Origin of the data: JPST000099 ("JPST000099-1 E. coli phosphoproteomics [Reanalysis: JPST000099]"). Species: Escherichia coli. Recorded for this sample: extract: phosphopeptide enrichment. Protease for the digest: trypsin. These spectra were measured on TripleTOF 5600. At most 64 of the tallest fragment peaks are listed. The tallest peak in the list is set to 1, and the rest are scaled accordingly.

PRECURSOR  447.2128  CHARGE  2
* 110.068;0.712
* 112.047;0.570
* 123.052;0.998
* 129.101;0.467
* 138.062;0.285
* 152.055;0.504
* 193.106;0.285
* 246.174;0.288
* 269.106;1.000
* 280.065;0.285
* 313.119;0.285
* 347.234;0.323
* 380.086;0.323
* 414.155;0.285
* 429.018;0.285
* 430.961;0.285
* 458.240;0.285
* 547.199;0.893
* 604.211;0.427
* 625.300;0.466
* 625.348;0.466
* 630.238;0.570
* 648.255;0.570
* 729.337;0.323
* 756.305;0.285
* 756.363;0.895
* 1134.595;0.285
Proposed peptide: HMYDTVK [fairly confident]
Theoretical neutral mass: 892.4113 Da; Precursor mass error: -0.3 ppm; Backbone bonds with an ion: 4 of 6; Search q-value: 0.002; From protein: Succinate dehydrogenase flavoprotein subunit (sdhA, P0AC43); Location: 68-74; Neutral mass: 892.411 Da; Specificity: one end was not made by the enzyme; Residues the ladder does not order: Y3-D4, V6-K7
Ion assignments: 269.106 = b2, 756.363 = y6, 547.199 = b4, 630.238 = b5-18, 648.255 = b5, 347.234 = y3, 414.155 = b3-18